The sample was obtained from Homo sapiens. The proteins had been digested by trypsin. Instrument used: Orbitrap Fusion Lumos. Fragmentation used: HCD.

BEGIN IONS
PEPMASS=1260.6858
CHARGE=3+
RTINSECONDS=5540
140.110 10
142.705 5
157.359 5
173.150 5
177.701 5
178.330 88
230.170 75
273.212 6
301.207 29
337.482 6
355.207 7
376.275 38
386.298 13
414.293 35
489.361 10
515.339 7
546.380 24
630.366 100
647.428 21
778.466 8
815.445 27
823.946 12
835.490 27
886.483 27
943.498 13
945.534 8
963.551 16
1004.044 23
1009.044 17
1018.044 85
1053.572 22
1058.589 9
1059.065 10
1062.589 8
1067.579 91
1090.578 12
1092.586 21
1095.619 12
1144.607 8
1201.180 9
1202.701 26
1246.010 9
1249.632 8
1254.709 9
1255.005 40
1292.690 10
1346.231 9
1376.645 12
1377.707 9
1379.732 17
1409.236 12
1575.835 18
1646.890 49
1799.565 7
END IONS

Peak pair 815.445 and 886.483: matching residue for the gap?
Gap of 71.038 observed, consistent with residue mass 71.037 for alanine (A).

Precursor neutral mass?
Neutral mass = 3 × (m/z − 1.00728) = 3779.036 Da.

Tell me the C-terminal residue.
Lysine, symbol K.

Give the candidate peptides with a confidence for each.
[TMT6plex]-AITDGQAGFGNDTLSK[TMT6plex]VPGISSIEQGMTGLK[TMT6plex] (near certain, 99%)

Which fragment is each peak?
[(230.170, "intact tag"), (273.212, "a1"), (301.207, "b1"), (376.275, "y1"), (386.298, "a2"), (414.293, "b2"), (489.361, "y2"), (515.339, "b3"), (546.380, "y3"), (630.366, "b4"), (647.428, "y4"), (778.466, "y5"), (815.445, "b6"), (823.946, "y14 2+"), (835.490, "y6"), (886.483, "b7"), (943.498, "b8"), (945.534, "y7-H2O"), (963.551, "y7"), (1009.044, "b16-H2O 2+"), (1018.044, "b16 2+"), (1058.589, "b17-H2O 2+"), (1059.065, "b17-NH3 2+"), (1067.579, "b17 2+"), (1090.578, "b9"), (1092.586, "y8"), (1095.619, "y17 2+"), (1144.607, "b19 2+"), (1201.180, "b20 2+"), (1202.701, "y19 2+"), (1255.005, "p-NH3 3+"), (1292.690, "y10"), (1376.645, "b12"), (1379.732, "y11"), (1409.236, "b24 2+"), (1575.835, "y27 2+"), (1646.890, "y14")]